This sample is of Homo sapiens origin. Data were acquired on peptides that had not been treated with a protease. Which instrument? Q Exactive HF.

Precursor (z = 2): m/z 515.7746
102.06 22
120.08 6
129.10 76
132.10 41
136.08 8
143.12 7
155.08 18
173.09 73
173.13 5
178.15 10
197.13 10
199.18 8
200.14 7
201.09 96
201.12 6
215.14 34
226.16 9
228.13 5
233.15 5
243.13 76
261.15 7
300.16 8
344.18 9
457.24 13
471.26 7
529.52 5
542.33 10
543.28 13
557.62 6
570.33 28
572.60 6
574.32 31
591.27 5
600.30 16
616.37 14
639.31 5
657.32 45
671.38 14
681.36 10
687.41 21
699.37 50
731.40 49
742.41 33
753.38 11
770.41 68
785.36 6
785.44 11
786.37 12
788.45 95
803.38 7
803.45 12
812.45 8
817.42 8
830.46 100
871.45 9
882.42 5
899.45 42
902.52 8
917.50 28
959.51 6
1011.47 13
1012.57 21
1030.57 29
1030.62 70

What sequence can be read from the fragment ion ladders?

The neutral mass is 1029.535 Da for the 2+ precursor at m/z 515.7746.

y ladder from the C-terminus, baseline water + proton = 19.018:
y1 132.10: +113.08 = L/I
y2 261.15: +129.05 = E
y ion 616.37: +355.22 = residues left unassigned
y ion 731.40: +115.03 = D
y ion 830.46: +99.06 = V
y ion 959.51: +129.05 = E
From: last y ion; to: whole peptide (MH+); difference: 71.03 = A

The b-ion series, read from the N-terminus, with a start of 1.007 (one proton):
b2 201.09: +200.08 = tentatively A + E, order unknown
b3 300.16: +99.07 = V
b5 543.28: +243.12 = tentatively D + K, or G + W, or R + S, order unknown
b6 657.32: +114.04 = N
b7 770.41: +113.09 = L/I
b8 899.45: +129.04 = E
Last b ion to MH+ minus water: 113.08 = L/I

The complement of y 616.37 lies 128.10 from b 543.28: K

Assigned peptide AEVDKNIEL, theoretical mass 1029.534 Da. The mass differences alone cannot distinguish L from I.

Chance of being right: 99%
Ion assignments:
132.10	y1
261.15	y2
616.37	y5
731.40	y6
830.46	y7
959.51	y8
201.09	b2
300.16	b3
543.28	b5
657.32	b6
770.41	b7
899.45	b8
243.13	y2-H2O
812.45	y7-H2O
471.26	y8-H2O²⁺
639.31	b6-H2O
753.38	b7-NH3
882.42	b8-NH3
173.09	a2
742.41	a7
871.45	a8
200.14	internal-NI-CO
228.13	internal-NI
457.24	internal-VDKN
102.06	imm(E)